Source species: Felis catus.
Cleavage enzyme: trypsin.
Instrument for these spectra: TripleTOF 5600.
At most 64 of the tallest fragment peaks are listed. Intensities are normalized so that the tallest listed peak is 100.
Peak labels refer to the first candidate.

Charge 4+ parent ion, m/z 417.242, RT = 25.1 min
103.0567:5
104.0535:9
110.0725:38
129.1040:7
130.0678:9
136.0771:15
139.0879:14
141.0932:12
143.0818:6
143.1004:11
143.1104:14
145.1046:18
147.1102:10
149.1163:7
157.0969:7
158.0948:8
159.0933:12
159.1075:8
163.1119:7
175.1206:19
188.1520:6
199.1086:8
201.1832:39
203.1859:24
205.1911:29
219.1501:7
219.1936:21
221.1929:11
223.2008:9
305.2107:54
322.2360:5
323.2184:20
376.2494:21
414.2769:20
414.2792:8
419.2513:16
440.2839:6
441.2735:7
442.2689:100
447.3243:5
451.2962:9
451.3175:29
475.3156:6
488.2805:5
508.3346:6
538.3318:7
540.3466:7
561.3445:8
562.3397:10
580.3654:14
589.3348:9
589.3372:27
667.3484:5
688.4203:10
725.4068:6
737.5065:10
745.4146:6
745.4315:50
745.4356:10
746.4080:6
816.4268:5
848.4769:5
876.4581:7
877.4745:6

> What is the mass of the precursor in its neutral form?
By the relation M = (m/z − 1.00728) × 4, M is 1664.939 Da.

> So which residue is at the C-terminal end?
The residue is lysine (K).

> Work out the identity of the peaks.
b1: 442.2689
tag ion: 305.2107
b4: 745.4315
imm H: 110.0725
y1: 451.3175
b2: 589.3372
a1: 414.2769
y2: 580.3654
y2-18: 562.3397
b3: 688.4203
imm M: 104.0535
a2: 561.3445
b5: 876.4581
a5: 848.4769

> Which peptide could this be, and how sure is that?
[iTRAQ8plex]-HFVGMLPEK[iTRAQ8plex], probability 0.99